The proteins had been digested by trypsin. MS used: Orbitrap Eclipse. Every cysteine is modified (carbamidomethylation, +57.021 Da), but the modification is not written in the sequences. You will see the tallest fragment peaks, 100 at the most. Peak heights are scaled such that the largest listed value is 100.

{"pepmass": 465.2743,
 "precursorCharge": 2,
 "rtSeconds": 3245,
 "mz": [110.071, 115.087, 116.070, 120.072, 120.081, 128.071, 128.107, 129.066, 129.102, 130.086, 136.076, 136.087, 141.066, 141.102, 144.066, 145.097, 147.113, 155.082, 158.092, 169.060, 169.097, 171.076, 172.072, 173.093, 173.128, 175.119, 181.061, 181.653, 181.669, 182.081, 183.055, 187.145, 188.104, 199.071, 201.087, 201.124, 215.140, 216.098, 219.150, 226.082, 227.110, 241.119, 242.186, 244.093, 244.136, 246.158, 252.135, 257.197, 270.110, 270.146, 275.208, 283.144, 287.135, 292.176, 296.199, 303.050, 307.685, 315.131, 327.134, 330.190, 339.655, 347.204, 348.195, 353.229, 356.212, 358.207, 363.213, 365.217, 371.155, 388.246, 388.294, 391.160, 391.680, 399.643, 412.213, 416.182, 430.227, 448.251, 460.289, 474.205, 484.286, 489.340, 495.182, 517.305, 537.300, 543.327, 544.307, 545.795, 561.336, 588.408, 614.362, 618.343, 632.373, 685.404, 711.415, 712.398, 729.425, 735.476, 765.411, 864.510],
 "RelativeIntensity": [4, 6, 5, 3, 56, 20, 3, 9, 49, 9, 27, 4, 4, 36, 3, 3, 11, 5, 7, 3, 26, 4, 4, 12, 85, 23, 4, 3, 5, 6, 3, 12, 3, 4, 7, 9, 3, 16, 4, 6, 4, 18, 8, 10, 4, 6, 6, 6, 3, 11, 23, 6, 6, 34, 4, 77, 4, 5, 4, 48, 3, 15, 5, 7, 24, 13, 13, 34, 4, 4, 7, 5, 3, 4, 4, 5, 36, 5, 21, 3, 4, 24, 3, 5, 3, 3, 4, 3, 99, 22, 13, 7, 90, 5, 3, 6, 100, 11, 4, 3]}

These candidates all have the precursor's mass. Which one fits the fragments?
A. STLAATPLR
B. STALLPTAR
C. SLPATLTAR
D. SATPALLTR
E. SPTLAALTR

The answer is C.

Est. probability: 0.99
Assigned peaks: 158.092 (y1-NH3) | 173.128 (a2) | 175.119 (y1) | 201.124 (b2) | 246.158 (y2) | 252.135 (int(PAT-H2O)) | 270.146 (int(PAT)) | 307.685 (y6-H2O++) | 347.204 (y3) | 356.212 (y7-H2O++) | 365.217 (y7++) | 460.289 (y4) | 543.327 (y5-H2O) | 544.307 (y5-NH3) | 561.336 (y5) | 614.362 (y6-H2O) | 632.373 (y6) | 711.415 (y7-H2O) | 712.398 (y7-NH3) | 729.425 (y7)
Likely also present: TNAENEFVTIKK (3+), giving 147.113 (y1) | 216.098 (b2) | 275.208 (y2) | 287.135 (b3) | 388.294 (y3) | 489.340 (y4) | 588.408 (y5) | 735.476 (y6)